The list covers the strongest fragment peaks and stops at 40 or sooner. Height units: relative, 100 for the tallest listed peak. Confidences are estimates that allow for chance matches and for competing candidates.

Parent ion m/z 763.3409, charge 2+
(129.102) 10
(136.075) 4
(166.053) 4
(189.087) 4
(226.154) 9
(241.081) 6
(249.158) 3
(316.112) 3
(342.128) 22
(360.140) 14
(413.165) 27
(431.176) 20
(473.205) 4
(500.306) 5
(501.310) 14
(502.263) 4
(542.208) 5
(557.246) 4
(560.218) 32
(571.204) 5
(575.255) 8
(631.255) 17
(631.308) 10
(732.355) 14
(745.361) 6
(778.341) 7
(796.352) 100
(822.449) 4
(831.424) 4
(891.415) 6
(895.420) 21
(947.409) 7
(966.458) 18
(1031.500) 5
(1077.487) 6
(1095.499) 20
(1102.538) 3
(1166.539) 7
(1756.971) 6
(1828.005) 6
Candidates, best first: {"(+42.01)-TDTAEAVPKFEEM(+15.99)": "very strong, 99%"}
Mods: acetylation on the N-terminus and oxidation on M13 | Molecular formula: C65H100N14O26S | Precursor error: +1.2 ppm | Bond coverage: 8 of 12 | From protein: RNA guanine-N7 methyltransferase activating subunit (RAMAC, Q9BTL3)
Matched peaks: 166.053 = y1 | 226.154 = internal-PK | 241.081 = b2-H2O | 342.128 = b3-H2O | 360.140 = b3 | 413.165 = b4-H2O | 431.176 = b4 | 502.263 = internal-PKFE | 542.208 = b5-H2O | 560.218 = b5 | 571.204 = y4 | 575.255 = y10-NH3²⁺ | 631.255 = b6 | 631.308 = internal-PKFEE | 732.355 = y6-CH4SO | 778.341 = y6-H2O | 796.352 = y6 | 831.424 = y7-CH4SO | 895.420 = y7 | 966.458 = y8 | 1031.500 = y9-CH4SO | 1077.487 = y9-H2O | 1095.499 = y9 | 1102.538 = b10 | 1166.539 = y10

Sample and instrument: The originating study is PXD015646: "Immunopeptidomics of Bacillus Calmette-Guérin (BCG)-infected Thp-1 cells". Conditions of this sample: organism: Homo sapiens infected with Mycobacterium bovis BCG; strain: THP-1; material: macrophage-like cells (PMA-differentiated); treatment: infection with BCG-GFP; extract: HLA class I-bound peptides (W6/32 immunoprecipitation); fraction: pooled even HPLC fractions. No digest: the peptides were measured without adding a protease. Instrument used: Orbitrap Fusion Lumos.